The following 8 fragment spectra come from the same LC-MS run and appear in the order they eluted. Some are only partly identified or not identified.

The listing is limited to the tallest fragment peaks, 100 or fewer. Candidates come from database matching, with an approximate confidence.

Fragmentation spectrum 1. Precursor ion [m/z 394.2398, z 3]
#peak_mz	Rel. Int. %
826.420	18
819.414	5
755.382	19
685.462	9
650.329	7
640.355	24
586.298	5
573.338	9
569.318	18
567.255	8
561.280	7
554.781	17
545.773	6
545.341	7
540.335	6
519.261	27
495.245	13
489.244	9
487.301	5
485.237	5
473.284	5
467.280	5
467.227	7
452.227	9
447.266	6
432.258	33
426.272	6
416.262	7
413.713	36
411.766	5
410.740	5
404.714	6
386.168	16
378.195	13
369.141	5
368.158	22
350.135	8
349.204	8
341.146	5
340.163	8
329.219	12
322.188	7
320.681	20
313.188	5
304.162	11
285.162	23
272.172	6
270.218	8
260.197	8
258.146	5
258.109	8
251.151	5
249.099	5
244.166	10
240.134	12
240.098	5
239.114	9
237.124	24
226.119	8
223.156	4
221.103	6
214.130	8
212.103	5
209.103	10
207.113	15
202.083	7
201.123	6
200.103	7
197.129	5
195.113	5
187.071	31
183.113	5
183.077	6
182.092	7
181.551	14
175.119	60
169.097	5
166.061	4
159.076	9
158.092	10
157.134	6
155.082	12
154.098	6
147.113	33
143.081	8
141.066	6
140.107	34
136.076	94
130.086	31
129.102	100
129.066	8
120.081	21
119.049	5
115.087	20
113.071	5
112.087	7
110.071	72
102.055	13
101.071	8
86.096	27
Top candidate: TKEHK(prop)QLLK
Confidence: 0.35
Other candidates: another sequence or form (0.65)
Interpreted peaks: 147.113 y1; 260.197 y2; 685.462 y5; 411.766 y6(2+); 540.335 y8(2+); 404.714 b6(2+); 129.102 y1-H2O; 130.086 y1-NH3; 467.280 y7-H2O(2+); 86.096 immonium L/I; 101.071 immonium Q; 102.055 immonium E; 110.071 immonium H

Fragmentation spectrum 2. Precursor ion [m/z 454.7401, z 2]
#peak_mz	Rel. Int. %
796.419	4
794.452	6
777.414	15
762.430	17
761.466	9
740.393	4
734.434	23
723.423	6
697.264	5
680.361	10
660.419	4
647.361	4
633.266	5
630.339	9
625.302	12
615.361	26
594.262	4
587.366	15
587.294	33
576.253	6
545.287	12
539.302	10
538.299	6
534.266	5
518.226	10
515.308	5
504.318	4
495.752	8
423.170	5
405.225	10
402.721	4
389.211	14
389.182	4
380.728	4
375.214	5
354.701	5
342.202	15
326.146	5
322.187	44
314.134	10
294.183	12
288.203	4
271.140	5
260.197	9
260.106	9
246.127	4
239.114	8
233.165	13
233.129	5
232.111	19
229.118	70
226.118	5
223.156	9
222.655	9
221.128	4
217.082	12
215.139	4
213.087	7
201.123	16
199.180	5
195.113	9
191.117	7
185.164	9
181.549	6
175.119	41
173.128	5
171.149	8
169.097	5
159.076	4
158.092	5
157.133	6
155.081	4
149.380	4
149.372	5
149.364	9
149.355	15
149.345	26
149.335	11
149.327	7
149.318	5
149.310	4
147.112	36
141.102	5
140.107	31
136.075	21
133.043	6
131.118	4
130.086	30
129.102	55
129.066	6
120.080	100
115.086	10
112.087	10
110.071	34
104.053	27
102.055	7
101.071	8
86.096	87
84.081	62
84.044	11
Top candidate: unknown

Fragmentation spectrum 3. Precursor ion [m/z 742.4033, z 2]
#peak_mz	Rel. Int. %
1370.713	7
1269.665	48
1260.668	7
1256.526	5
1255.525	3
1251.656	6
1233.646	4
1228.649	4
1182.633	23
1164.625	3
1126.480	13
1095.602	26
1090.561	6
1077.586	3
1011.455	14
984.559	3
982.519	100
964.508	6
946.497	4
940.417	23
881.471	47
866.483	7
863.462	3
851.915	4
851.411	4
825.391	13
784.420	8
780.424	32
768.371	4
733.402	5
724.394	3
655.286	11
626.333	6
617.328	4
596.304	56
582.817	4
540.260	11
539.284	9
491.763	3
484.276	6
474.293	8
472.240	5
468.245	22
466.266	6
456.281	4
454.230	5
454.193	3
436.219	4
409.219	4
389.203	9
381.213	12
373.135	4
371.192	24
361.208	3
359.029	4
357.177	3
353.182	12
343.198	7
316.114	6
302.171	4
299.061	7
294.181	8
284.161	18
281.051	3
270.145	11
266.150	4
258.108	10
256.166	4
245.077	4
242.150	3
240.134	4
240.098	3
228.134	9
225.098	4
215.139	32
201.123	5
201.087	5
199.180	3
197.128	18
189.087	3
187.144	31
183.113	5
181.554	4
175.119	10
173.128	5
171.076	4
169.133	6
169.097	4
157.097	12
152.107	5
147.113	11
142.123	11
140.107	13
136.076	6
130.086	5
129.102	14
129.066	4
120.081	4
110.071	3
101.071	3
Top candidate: LTSSLTTK(prop)GASSFK
Confidence: 0.90
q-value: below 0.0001
Interpreted peaks: 147.113 y1; 294.181 y2; 381.213 y3; 468.245 y4; 539.284 y5; 596.304 y6; 780.424 y7; 881.471 y8; 982.519 y9; 491.763 y9(2+); 1095.602 y10; 1182.633 y11; 1269.665 y12; 1370.713 y13; 215.139 b2; 302.171 b3; 389.203 b4; 129.102 y1-H2O; 130.086 y1-NH3; 863.462 y8-H2O; 964.508 y9-H2O; 1077.586 y10-H2O; 1164.625 y11-H2O; 582.817 y11-H2O(2+); 1251.656 y12-H2O; 626.333 y12-H2O(2+); 197.128 b2-H2O; 284.161 b3-H2O; 371.192 b4-H2O; 484.276 b5-H2O; 187.144 a2; 361.208 a4; 733.402 parent-H2O(2+); 101.071 int. GA-CO; 129.066 int. GA; 171.076 int. TS-H2O; 173.128 int. SL-CO; 183.113 int. SL-H2O; 189.087 int. TS; 201.123 int. SL; 242.150 int. K(prop)G; 343.198 int. TK(prop)G; 120.081 immonium F

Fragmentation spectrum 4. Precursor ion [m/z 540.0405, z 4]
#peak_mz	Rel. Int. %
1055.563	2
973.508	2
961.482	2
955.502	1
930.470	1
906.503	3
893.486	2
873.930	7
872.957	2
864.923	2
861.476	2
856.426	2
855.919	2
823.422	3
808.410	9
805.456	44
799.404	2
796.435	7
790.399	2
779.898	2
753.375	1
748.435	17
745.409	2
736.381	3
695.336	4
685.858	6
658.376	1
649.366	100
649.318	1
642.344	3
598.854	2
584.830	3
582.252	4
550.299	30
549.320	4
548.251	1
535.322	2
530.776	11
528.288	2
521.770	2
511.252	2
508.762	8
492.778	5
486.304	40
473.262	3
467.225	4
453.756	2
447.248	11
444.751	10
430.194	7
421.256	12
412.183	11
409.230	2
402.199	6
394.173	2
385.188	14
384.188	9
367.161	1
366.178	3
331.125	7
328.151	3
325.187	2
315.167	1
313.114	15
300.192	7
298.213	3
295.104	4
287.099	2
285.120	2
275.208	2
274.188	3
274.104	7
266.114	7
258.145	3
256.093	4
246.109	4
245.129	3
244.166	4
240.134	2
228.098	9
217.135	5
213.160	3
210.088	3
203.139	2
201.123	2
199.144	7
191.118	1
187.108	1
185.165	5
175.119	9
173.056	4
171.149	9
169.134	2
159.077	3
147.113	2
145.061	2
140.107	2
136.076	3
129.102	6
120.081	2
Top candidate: VVVLMGSTSDLGHC(cam)EK(prop)IKK
Confidence: 0.35
Other candidates: another sequence or form (0.65)
Interpreted peaks: 147.113 y1; 275.208 y2; 1055.563 y8; 528.288 y8(2+); 584.830 y9(2+); 642.344 y10(2+); 685.858 y11(2+); 736.381 y12(2+); 779.898 y13(2+); 808.410 y14(2+); 873.930 y15(2+); 930.470 y16(2+); 199.144 b2; 298.213 b3; 129.102 y1-H2O; 799.404 y14-H2O(2+); 864.923 y15-H2O(2+); 171.149 a2

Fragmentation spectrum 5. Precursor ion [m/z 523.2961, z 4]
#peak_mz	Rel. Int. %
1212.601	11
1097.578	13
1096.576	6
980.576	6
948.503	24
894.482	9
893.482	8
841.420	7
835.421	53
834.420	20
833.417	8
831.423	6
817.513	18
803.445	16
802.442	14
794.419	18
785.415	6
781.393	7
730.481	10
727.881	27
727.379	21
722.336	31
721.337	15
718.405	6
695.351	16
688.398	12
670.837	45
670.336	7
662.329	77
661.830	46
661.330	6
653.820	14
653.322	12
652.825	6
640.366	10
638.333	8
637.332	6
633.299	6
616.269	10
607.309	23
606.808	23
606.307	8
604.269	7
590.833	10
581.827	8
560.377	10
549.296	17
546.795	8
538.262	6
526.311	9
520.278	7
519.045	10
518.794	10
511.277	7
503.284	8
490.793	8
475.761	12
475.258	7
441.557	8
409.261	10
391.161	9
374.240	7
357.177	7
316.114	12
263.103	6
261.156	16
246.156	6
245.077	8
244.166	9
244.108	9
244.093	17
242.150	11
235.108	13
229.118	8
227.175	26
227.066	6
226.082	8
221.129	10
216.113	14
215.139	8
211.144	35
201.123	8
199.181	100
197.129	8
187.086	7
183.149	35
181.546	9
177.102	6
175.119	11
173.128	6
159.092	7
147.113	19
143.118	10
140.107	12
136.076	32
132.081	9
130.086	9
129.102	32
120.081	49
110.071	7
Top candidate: QLYHLGVVEAYSGLTK(prop)KK
Confidence: 0.55
Other candidates: QLYHLGVVEAYSGLTKK(prop)K (0.35)
Localization is not certain.
Interpreted peaks, assuming the first: 147.113 y1; 560.377 y4; 730.481 y6; 244.166 y6(3+); 817.513 y7; 409.261 y7(2+); 980.576 y8; 490.793 y8(2+); 526.311 y9(2+); 590.833 y10(2+); 640.366 y11(2+); 718.405 y13(2+); 242.150 b2; 520.278 b9(2+); 637.332 b11(2+); 129.102 y1-H2O; 130.086 y1-NH3; 581.827 y10-H2O(2+); 638.333 b5-NH3; 695.351 b6-NH3; 794.419 b7-NH3; 893.482 b8-NH3; 511.277 b9-H2O(2+); 546.795 b10-H2O(2+); 518.794 parent-H2O(4+); 519.045 parent-NH3(4+); 110.071 immonium H; 136.076 immonium Y; 894.482 b8-NH3 13C

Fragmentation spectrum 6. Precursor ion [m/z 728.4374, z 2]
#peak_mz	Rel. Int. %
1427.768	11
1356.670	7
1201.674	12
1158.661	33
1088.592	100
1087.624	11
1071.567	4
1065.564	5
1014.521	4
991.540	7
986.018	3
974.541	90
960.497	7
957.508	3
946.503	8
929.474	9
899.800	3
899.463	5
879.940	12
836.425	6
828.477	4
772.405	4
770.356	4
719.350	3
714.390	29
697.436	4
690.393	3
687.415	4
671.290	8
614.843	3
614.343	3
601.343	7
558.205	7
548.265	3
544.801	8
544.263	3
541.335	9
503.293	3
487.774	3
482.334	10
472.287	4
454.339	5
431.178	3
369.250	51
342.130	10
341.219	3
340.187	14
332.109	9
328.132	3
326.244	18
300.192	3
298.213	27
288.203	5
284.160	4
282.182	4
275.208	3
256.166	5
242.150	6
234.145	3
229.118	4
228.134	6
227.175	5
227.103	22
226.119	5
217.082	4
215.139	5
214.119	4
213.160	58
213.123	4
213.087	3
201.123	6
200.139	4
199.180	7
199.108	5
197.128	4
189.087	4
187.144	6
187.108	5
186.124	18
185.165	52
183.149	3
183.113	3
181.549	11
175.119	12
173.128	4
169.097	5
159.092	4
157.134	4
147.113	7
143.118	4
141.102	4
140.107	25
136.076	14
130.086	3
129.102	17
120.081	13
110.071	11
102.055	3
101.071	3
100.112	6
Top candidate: IK(prop)AIPQLQGYLR
Confidence: 0.40
Other candidates: another sequence or form (0.60)
Interpreted peaks: 175.119 y1; 288.203 y2; 974.541 y8; 487.774 y8(2+); 1087.624 y9; 1158.661 y10; 298.213 b2; 369.250 b3; 482.334 b4; 957.508 y8-NH3; 454.339 a4; 282.182 int. AIP; 101.071 immonium Q; 136.076 immonium Y

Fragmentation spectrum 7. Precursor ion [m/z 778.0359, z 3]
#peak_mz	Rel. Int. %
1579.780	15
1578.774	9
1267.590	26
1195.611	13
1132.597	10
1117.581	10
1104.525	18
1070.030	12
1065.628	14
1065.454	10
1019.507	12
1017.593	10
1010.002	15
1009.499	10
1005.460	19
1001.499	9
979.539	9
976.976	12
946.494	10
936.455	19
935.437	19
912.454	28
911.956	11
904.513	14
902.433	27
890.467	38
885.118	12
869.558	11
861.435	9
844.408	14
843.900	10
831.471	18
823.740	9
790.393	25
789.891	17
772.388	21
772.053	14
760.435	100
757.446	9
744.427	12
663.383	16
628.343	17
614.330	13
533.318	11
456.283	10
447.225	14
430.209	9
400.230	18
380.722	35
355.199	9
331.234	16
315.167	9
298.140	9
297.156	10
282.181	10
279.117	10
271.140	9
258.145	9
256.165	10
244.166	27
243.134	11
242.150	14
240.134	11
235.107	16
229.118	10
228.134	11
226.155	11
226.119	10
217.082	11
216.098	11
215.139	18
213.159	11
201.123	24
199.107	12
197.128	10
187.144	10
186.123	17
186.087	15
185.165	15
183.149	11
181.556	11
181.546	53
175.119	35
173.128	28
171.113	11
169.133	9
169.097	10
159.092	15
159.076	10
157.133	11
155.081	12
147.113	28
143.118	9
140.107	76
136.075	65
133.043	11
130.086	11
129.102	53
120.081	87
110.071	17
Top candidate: YAAC(cam)NAVGQMATDFAPGFQK(prop)K picked at isotope +1
Confidence: 0.35
Other candidates: YAAC(cam)NAVGQMATDFAPGFQKK(prop) picked at isotope +1 (0.05); another sequence or form (0.60)
Localization is not certain.
Interpreted peaks, assuming the first: 147.113 y1; 331.234 y2; 663.383 y5; 760.435 y6; 380.722 y6(2+); 831.471 y7; 235.107 b2; 129.102 y1-H2O; 130.086 y1-NH3; 226.119 int. APG; 228.134 int. AVG; 430.209 int. PGFQ; 614.330 int. PGFQK(prop); 120.081 immonium F; 133.043 immonium C(cam); 136.075 immonium Y

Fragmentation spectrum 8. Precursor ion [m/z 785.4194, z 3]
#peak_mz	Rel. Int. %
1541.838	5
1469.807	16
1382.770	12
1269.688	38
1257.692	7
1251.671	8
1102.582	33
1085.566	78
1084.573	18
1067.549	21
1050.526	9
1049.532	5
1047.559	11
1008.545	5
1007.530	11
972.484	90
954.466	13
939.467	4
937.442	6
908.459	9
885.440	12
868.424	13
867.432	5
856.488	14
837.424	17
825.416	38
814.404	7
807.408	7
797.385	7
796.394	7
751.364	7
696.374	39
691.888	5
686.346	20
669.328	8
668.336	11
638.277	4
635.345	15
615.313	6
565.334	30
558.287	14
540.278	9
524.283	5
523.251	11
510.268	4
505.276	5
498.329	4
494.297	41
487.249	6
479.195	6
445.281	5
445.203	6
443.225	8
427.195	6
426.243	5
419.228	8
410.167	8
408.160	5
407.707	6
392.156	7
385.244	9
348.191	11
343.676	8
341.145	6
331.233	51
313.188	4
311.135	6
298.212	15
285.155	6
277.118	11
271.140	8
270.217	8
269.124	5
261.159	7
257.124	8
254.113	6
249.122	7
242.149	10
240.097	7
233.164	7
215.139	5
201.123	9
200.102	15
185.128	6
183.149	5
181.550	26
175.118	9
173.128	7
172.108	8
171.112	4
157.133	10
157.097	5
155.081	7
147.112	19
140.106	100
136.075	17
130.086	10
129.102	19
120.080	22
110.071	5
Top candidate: QAASSLQQASLK(prop)LFEMAYK(prop)K
Confidence: 0.90
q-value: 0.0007
Interpreted peaks: 147.112 y1; 331.233 y2; 494.297 y3; 565.334 y4; 696.374 y5; 825.416 y6; 1469.807 y11; 200.102 b2; 271.140 b3; 445.203 b5; 558.287 b6; 686.346 b7; 814.404 b8; 885.440 b9; 1085.566 b11; 1269.688 b12; 635.345 b12(2+); 1382.770 b13; 691.888 b13(2+); 129.102 y1-H2O; 130.086 y1-NH3; 807.408 y6-H2O; 254.113 b3-NH3; 341.145 b4-NH3; 427.195 b5-H2O; 540.278 b6-H2O; 668.336 b7-H2O; 796.394 b8-H2O; 797.385 b8-NH3; 867.432 b9-H2O; 954.466 b10-H2O; 1067.549 b11-H2O; 1251.671 b12-H2O; 172.108 a2; 173.128 int. SL-CO; 201.123 int. SL; 233.164 int. LF-CO; 242.149 int. LQ; 249.122 int. FE-CO; 257.124 int. QQ; 261.159 int. LF; 270.217 int. LK(prop)-CO; 277.118 int. FE; 298.212 int. LK(prop); 348.191 int. YK(prop); 385.244 int. SLK(prop); 408.160 int. FEM; 419.228 int. AYK(prop); 445.281 int. K(prop)LF; 479.195 int. FEMA; 498.329 int. SLK(prop)L; 120.080 immonium F; 136.075 immonium Y

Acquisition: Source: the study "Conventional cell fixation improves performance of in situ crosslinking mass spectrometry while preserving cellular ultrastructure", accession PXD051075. The study covers Escherichia coli and Homo sapiens. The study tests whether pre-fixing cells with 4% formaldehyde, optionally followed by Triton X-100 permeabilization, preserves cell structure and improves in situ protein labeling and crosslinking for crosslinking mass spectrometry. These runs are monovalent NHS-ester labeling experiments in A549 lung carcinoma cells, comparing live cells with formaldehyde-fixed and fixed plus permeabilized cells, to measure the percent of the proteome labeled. Sample details: strain: A549; material: cells; treatment: no fixation; dose: 1 mM labeling reagent; time: 30 min labeling; medium: Ham's F-12K with 10% FBS. The digestion used trypsin. Mass spectrometer Orbitrap Eclipse, fragmentation HCD.